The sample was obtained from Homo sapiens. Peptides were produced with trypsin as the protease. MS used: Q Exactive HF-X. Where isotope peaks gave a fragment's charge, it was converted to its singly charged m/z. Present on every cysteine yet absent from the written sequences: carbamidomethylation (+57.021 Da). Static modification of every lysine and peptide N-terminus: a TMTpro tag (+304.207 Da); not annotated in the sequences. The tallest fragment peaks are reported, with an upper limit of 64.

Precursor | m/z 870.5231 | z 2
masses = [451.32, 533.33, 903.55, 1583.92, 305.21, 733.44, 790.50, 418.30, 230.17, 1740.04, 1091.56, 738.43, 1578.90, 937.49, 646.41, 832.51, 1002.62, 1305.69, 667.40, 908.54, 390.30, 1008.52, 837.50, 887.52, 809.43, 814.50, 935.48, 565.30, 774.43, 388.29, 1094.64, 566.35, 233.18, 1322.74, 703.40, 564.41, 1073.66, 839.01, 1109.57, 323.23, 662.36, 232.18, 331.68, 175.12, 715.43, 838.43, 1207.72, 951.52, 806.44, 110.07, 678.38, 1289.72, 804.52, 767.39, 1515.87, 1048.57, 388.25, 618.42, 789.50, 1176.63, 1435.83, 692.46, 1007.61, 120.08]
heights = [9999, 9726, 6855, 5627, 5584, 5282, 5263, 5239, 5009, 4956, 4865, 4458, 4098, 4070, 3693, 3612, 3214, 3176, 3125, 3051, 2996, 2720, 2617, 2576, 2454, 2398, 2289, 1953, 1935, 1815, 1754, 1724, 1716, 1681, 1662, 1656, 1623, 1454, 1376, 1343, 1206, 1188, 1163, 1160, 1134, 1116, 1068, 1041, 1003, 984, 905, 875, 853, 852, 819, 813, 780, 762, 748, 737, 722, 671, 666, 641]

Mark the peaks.
mz,ion
451.32,y1 +K
566.35,y2 +D
667.40,y3 +T
738.43,y4 +A
837.50,y5 +V
908.54,y6 +A
1007.61,y7 +V
1094.64,y8 +S
1207.72,y9 +I
1322.74,y10 +D
418.30,b1 +I
533.33,b2 +D
646.41,b3 +I
733.44,b4 +S
832.51,b5 +V
903.55,b6 +A
1002.62,b7 +V
1073.66,b8 +A
1289.72,b10 +TD
715.43,b4-H2O
814.50,b5-H2O
390.30,a1
618.42,a3
804.52,a5
1740.04,precursor
305.21,cleaved tag

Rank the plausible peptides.
IDISVAVATDK
Conf.: 0.99
Could also be: none

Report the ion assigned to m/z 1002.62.
m/z 1002.62 is due to b7, that is, the first 7 residues (IDISVAV), charge 1+.

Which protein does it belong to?
Pyruvate dehydrogenase protein X component, mitochondrial (PDHX, O00330), residues 361 to 371.

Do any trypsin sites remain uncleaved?
Missed sites: 0.